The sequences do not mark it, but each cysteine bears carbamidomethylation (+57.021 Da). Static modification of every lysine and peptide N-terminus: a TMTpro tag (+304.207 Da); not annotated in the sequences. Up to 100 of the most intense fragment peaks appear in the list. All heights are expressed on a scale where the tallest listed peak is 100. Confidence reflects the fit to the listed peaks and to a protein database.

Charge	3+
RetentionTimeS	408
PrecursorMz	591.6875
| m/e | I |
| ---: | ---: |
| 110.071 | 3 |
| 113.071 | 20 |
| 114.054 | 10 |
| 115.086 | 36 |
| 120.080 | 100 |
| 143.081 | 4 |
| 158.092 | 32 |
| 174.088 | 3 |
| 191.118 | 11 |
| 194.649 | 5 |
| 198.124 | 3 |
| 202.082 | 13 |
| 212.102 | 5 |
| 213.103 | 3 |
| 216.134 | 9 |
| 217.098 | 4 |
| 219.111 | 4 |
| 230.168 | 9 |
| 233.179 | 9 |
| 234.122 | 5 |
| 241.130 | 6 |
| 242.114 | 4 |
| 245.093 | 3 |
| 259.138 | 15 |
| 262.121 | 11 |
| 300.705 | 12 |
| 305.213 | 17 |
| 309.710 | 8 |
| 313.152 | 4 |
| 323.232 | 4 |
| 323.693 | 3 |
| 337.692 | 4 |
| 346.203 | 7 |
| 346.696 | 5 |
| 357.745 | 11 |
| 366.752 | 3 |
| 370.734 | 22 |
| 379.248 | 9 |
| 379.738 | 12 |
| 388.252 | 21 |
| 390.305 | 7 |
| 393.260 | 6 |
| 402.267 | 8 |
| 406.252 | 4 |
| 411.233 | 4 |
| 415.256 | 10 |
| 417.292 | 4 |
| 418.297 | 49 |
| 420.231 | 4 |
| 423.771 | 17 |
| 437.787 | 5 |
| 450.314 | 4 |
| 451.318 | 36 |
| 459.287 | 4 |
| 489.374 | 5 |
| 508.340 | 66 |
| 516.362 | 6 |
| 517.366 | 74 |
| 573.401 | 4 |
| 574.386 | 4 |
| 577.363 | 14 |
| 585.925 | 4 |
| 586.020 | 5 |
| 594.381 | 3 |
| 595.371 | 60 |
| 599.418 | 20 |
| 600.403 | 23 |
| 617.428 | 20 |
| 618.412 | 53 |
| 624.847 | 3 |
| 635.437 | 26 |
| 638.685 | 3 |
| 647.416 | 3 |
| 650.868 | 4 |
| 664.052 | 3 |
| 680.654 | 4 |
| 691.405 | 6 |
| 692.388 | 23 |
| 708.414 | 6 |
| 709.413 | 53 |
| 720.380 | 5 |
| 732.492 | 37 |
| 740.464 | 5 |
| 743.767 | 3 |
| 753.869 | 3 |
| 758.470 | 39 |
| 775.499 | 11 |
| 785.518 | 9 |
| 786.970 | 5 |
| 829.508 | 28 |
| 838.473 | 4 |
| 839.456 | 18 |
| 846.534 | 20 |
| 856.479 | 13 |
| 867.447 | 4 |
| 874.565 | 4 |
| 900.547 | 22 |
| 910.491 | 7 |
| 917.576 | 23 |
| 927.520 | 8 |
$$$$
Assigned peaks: 451.318 (y1 +K) | 508.340 (y2 +G) | 595.371 (y3 +S) | 709.413 (y4 +N) | 856.479 (y5 +F) | 927.520 (y6 +A) | 418.297 (b1 +L) | 517.366 (b2 +V) | 618.412 (b3 +T) | 775.499 (b4 +R[Deamidated]) | 388.252 (b4++) | 846.534 (b5 +A) | 423.771 (b5++) | 917.576 (b6 +A) | 459.287 (b6++) | 577.363 (y3-H2O) | 691.405 (y4-H2O) | 692.388 (y4-NH3) | 346.203 (y4-H2O++) | 346.696 (y4-NH3++) | 838.473 (y5-H2O) | 839.456 (y5-NH3) | 420.231 (y5-NH3++) | 910.491 (y6-NH3) | 600.403 (b3-H2O) | 758.470 (b4-NH3) | 379.248 (b4-H2O++) | 379.738 (b4-NH3++) | 829.508 (b5-NH3) | 415.256 (b5-NH3++) | 900.547 (b6-NH3) | 624.847 (b9-NH3++) | 390.305 (a1) | 489.374 (a2) | 115.086 (int(AA-CO)) | 143.081 (int(AA)) | 174.088 (int(NS-CO)) | 191.118 (int(AF-CO)) | 202.082 (int(NS)) | 219.111 (int(AF)) | 241.130 (int(TR[Deamidated]-H2O)) | 259.138 (int(TR[Deamidated])) | 120.080 (Imm-F) | 305.213 (cleaved tag)
Match: LVTR[Deamidated]AAFNSGK
Conf.: probable, 90%
Modified residues: citrullination on R4 | Calculated mass: 1772.0442 Da | Precursor error: -2.0 ppm | Intensity explained: 69% | Bonds covered: 10 of 10 | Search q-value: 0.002 | Protein match: Glyceraldehyde-3-phosphate dehydrogenase (GAPDH, P04406) | Species: Homo sapiens

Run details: Species: Homo sapiens. The sample: run type: fraction series; material: spinal cord tissue; extract: high-pH reversed-phase peptide fraction; fraction: 25. The proteins underwent trypsin digestion. Precursors were fragmented using HCD; instrument: Orbitrap Astral.